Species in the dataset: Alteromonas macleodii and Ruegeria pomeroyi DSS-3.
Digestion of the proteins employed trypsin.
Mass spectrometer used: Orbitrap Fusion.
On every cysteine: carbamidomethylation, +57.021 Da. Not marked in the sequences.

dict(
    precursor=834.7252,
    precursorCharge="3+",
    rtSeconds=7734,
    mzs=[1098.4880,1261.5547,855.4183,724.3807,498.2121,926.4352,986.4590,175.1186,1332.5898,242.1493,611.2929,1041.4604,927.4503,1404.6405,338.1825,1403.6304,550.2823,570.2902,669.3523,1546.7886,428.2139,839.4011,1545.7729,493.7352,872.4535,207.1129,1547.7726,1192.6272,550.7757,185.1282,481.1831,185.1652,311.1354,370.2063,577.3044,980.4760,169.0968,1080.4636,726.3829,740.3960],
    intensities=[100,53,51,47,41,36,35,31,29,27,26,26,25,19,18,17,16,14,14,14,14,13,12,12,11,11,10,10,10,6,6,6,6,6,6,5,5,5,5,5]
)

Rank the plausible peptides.
IQQAEVADMLAAYGDSDLLCYR, probability 99%

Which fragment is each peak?
175.1186 = y1, 185.1282 = internal-LA, 242.1493 = b2, 338.1825 = y2, 370.2063 = b3, 428.2139 = internal-QAEV, 481.1831 = y3-NH3, 498.2121 = y3, 570.2902 = b5, 611.2929 = y4, 669.3523 = b6, 724.3807 = y5, 740.3960 = b7, 839.4011 = y6, 855.4183 = b8, 926.4352 = y7, 986.4590 = b9, 1041.4604 = y8, 1080.4636 = y9-H2O, 1098.4880 = y9, 1261.5547 = y10, 1332.5898 = y11, 1403.6304 = y12, 1404.6405 = y12 M+1

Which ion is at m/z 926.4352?
m/z 926.4352 represents y7, namely the last 7 residues (SDLLCYR), charge 1+.